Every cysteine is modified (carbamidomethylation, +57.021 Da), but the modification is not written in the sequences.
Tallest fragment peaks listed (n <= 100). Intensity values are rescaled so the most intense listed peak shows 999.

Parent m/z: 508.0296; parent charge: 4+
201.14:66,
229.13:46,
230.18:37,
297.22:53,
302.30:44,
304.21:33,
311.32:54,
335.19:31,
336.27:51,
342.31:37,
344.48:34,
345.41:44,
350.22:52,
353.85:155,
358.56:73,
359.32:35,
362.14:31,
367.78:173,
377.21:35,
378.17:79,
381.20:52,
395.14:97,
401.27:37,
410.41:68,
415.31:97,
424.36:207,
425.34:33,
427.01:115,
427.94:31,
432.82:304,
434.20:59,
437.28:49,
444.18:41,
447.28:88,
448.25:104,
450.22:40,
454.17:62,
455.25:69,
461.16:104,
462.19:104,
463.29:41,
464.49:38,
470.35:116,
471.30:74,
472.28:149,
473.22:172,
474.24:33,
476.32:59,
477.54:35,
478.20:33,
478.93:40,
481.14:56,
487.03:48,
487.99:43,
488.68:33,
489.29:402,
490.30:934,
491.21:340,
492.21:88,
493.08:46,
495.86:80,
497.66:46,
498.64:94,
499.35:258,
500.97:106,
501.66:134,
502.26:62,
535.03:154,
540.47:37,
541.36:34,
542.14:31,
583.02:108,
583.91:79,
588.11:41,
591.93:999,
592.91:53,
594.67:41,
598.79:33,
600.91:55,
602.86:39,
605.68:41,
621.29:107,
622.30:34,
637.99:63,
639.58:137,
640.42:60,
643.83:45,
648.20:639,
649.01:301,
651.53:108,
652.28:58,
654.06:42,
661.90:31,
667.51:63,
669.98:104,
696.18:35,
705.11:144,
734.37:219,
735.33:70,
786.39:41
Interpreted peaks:
| m/z | ion |
|---|---|
| 535.03 | y9 2+ |
| 591.93 | y10 2+ +N |
| 395.14 | y10 3+ |
| 648.20 | y11 2+ +I |
| 432.82 | y11 3+ |
| 705.11 | y12 2+ +L |
| 621.29 | b5 |
| 734.37 | b6 +L |
| 367.78 | b6 2+ |
| 424.36 | b7 2+ +I |
| 472.28 | b8-H2O 2+ |
| 622.30 | b5 M+1 |
| 735.33 | b6 M+1 |
Call: TKDEFLINSQTIEHIIK (99%)
Modified residues: none
Theoretical neutral mass: 2028.0892 Da
Precursor error: +0.1 ppm
Matched intensity: 31%
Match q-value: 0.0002
Order not shown by the fragments: T1-F5, S9-K17

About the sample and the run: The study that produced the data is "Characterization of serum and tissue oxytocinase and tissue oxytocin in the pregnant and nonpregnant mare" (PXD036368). Source species: Equus caballus. Proteins were cut into peptides with trypsin. Instrument for these spectra: Orbitrap Fusion. The fragment scans are low resolution (about ±0.5 m/z).